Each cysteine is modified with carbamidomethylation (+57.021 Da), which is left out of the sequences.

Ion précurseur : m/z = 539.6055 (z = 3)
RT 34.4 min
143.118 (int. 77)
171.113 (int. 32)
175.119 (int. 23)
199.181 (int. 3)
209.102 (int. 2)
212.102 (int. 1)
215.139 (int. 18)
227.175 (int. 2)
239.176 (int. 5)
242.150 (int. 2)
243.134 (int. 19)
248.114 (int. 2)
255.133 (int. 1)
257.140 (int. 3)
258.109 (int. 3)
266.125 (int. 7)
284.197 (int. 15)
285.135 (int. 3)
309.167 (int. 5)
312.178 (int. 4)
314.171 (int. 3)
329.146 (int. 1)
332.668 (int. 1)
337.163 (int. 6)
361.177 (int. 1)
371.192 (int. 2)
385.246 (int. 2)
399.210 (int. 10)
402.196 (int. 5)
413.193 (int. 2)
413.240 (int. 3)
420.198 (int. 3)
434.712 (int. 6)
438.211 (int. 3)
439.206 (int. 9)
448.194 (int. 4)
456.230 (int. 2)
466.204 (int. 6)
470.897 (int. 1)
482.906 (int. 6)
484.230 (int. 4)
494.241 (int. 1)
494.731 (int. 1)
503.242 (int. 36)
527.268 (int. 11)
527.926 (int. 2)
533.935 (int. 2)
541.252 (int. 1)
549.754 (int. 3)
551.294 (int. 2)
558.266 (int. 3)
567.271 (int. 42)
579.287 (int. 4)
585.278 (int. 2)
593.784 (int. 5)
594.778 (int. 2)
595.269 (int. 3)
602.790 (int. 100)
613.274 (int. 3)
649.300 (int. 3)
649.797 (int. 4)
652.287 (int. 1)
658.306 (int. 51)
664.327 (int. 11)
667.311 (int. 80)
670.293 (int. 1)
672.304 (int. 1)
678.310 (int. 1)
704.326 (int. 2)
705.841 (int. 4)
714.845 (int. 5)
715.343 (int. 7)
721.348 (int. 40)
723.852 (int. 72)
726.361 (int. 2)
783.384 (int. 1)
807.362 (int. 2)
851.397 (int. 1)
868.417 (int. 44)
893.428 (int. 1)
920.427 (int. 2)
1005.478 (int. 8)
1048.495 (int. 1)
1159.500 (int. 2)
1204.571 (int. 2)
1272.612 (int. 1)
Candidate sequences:
- GLLEAGAHFGHQSHR, probability 0.99
Mass error: -1.3 ppm | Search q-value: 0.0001 | Protein match: Small ribosomal subunit protein uS2 (rpsB, A0A3G8M3G0) | Precursor neutral mass: 1615.795 Da
Assigned peaks: a2 at 143.118 | b2 at 171.113 | y1 at 175.119 | int. LL-CO at 199.181 | int. AH at 209.102 | int. LE-CO at 215.139 | int. LL at 227.175 | int. LE at 243.134 | y4-H2O^2+ at 255.133 | int. HF-CO at 257.140 | int. EAG at 258.109 | int. HQ at 266.125 | b3 at 284.197 | int. HF at 285.135 | y2 at 312.178 | int. LEA at 314.171 | int. EAGA at 329.146 | y5^2+ at 332.668 | int. AGAH at 337.163 | y6^2+ at 361.177 | int. LEAG at 371.192 | a4 at 385.246 | y3 at 399.210 | int. GAHF at 413.193 | b4 at 413.240 | y7^2+ at 434.712 | y13^3+ at 482.906 | y8-H2O^2+ at 494.241 | y8-NH3^2+ at 494.731 | y8^2+ at 503.242 | y4 at 527.268 | p-NH3^3+ at 533.935 | y10-H2O^2+ at 558.266 | y10^2+ at 567.271 | y11-H2O^2+ at 593.784 | y11^2+ at 602.790 | y12-H2O^2+ at 658.306 | y5 at 664.327 | y12^2+ at 667.311 | y6-NH3 at 704.326 | y13-H2O^2+ at 714.845 | y13-NH3^2+ at 715.343 | y6 at 721.348 | y13^2+ at 723.852 | y7-NH3 at 851.397 | y7 at 868.417 | y8 at 1005.478 | y11 at 1204.571

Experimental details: The sample was taken from Methylocystis hydrogenophila. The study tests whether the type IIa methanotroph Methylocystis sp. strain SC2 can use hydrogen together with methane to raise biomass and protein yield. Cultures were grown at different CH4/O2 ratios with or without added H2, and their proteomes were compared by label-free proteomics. Experimental condition: strain: SC2; material: cells. Enzymatic digestion was performed using trypsin. The mass spectrometer was Q Exactive.